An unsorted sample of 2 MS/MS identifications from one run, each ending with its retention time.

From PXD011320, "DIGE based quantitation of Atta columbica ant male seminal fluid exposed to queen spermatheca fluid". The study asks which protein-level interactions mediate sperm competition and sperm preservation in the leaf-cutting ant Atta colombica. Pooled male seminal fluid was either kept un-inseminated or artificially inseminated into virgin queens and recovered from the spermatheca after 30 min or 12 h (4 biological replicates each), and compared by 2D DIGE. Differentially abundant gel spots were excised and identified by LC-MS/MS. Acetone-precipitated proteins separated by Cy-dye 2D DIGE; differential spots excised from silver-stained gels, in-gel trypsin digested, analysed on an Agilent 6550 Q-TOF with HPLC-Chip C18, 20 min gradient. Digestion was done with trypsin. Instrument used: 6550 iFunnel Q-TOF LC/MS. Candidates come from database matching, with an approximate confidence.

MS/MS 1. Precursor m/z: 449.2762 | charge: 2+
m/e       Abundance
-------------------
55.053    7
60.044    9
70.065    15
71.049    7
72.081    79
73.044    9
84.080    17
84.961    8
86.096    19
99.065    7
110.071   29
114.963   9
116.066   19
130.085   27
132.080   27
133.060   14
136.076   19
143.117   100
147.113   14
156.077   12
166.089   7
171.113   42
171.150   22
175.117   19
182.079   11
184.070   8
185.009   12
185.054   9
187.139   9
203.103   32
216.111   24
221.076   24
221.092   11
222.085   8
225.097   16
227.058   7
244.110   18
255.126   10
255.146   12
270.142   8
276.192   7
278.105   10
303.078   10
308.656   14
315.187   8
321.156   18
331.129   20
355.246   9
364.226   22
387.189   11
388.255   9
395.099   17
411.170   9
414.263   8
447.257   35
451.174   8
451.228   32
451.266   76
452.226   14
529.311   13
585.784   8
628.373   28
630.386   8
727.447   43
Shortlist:
- AVVVRPEK [0.90]
Ions assigned: a2 (143.117) | V immonium (72.081) | y6 (727.447) | b2 (171.113) | y5 (628.373) | y1-NH3 (130.085) | y6^2 (364.226) | K-NH3 immonium (84.080) | P immonium (70.065) | y1 (147.113) | y4 (529.311) | int VVR (355.246)
tR = 8.2 min

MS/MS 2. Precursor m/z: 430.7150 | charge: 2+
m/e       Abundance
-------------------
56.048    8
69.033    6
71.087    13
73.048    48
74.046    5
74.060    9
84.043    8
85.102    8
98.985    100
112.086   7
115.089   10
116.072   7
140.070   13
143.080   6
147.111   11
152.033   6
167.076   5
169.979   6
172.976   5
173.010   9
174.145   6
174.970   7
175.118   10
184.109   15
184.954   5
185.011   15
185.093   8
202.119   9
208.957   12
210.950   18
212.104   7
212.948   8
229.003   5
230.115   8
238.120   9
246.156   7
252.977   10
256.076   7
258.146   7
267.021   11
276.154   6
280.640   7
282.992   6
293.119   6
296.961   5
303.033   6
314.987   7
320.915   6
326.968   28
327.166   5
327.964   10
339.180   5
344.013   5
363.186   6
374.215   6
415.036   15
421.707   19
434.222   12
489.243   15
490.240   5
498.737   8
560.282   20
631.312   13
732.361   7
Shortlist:
- QTAADQAR [0.99]
Ions assigned: y5 (560.282) | parent-H2O^2 (421.707) | y4 (489.243) | y6 (631.312) | y1 (175.118) | T immonium (74.060) | a2 (202.119) | b2 (230.115) | y2 (246.156) | y7 (732.361) | y5^2 (280.640) | b2-H2O (212.104) | R-NH3 immonium (112.086) | y3 (374.215)
tR = 4.2 min